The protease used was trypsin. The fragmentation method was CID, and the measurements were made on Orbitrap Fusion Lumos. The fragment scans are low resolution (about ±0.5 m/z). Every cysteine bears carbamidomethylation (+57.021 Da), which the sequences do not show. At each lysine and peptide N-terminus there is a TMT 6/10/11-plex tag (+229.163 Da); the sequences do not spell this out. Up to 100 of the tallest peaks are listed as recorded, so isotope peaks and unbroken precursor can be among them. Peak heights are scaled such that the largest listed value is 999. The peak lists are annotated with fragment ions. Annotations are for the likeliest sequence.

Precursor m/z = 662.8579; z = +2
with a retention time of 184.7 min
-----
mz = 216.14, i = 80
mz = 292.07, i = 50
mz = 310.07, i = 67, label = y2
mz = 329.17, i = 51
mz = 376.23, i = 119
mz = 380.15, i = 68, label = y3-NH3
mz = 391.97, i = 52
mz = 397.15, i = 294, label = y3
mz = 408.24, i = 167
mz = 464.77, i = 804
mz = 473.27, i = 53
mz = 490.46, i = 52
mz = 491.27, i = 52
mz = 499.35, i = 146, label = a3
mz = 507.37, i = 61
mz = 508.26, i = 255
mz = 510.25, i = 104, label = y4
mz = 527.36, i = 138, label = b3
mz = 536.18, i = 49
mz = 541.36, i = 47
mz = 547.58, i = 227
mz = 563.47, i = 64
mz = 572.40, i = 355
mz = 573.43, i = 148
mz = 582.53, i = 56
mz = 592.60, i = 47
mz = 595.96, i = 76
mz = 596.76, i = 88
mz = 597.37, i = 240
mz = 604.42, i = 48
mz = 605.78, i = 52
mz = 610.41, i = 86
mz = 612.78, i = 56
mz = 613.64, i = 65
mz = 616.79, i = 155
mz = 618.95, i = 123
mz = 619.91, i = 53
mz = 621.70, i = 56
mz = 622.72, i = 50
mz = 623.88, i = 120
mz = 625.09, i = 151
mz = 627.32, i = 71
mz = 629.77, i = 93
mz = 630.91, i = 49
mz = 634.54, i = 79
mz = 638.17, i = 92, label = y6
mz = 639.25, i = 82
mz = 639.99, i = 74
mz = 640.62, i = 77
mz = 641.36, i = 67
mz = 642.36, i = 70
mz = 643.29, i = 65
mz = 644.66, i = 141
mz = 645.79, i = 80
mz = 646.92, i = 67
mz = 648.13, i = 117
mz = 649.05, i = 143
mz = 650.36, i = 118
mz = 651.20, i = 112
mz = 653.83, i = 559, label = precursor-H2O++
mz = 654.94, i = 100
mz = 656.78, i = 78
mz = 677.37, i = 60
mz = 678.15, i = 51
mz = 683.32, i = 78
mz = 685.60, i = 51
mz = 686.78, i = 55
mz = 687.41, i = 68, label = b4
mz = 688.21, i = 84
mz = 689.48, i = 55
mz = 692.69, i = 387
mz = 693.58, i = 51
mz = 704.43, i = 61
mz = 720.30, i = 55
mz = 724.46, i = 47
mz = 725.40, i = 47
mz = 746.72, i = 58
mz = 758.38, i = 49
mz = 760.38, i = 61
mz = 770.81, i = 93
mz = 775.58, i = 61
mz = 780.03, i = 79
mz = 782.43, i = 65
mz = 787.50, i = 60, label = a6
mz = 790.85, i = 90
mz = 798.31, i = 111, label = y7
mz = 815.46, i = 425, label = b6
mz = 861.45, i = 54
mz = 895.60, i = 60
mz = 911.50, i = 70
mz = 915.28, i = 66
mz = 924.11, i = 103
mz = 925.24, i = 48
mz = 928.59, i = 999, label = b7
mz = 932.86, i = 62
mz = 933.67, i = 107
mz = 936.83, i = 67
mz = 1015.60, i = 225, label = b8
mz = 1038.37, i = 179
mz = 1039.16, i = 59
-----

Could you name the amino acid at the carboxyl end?
It is tyrosine (Y).

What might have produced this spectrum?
{"IAICGAISQY": "confident"}

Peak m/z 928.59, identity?
For m/z 928.59, the assignment is b7: the first 7 residues (IAICGAI), charge 1+.

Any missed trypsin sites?
No missed cleavages.

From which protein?
Prostaglandin reductase 1 (Ptgr1, P97584), residues 236 to 245 (other genes whose proteins hold it: 1).

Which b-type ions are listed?
b3, b4, b6, b7 and b8.